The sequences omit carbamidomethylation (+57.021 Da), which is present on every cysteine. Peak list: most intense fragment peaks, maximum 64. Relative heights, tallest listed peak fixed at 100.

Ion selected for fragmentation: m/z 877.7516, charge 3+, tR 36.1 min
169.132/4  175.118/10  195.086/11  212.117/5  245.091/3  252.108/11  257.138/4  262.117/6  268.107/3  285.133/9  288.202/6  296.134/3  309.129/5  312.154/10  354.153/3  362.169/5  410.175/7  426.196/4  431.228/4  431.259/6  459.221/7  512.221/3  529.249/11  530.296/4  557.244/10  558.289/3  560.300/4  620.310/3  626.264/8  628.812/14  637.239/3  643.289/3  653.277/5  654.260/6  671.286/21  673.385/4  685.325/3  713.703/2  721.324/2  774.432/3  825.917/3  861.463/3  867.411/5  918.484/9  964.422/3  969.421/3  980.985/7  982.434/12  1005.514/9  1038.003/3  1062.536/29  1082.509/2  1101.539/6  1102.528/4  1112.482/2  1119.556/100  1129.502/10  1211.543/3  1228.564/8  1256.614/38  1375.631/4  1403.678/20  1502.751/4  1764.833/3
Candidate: FNTGHNPVDFVFHGGSGSTLEE[+14.0157]IR - 85% / none of these - 15%
Modifications: methylation on E22; Calculated monoisotopic mass: 2630.2514 Da; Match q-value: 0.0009; Protein match: Fructose-bisphosphate aldolase (Fjoh_1463, A5FJW7); Precursor neutral mass: 2630.233 Da; Order not shown by the fragments: F1-N2, T3-H5, P7-V8
Peak annotations: y11 (1119.556); y12 (1256.614); y10 (1062.536); b6 (671.286); y13 (1403.678); y12(2+) (628.812); b9 (982.434); int HN (252.108); int GH (195.086); a5 (529.249); b10 (1129.502); y1 (175.118); b5 (557.244); int PVD (312.154); y9 (1005.514); int FH (285.133); y8 (918.484); b11 (1228.564); int PVDF (459.221); y18(2+) (980.985); int NTGH (410.175); b2 (262.117); b6-17 (654.260); y11-18 (1101.539); y2 (288.202); y3 (431.259); int VDF (362.169); b8 (867.411); int GHN (309.129); b6-18 (653.277); b12 (1375.631); y11-17 (1102.528); y14 (1502.751); int NPVD (426.196); y4 (560.300); y5 (673.385); int FH-28 (257.138); b2-17 (245.091); int PVDFV (558.289); y7 (861.463); int TGH (296.134); y19(2+) (1038.003); b9-18 (964.422); b11-17 (1211.543); a6 (643.289); y6 (774.432); y16 (1764.833); b10-17 (1112.482)

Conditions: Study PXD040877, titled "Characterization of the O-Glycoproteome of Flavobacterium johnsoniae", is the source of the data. Sample organism: Flavobacterium johnsoniae UW101. Experimental condition: strain: UW101; material: soluble fraction; extract: SDS-PAGE gel bands, trypsin digest. Proteins were proteolysed with trypsin. Run on Orbitrap Fusion Lumos.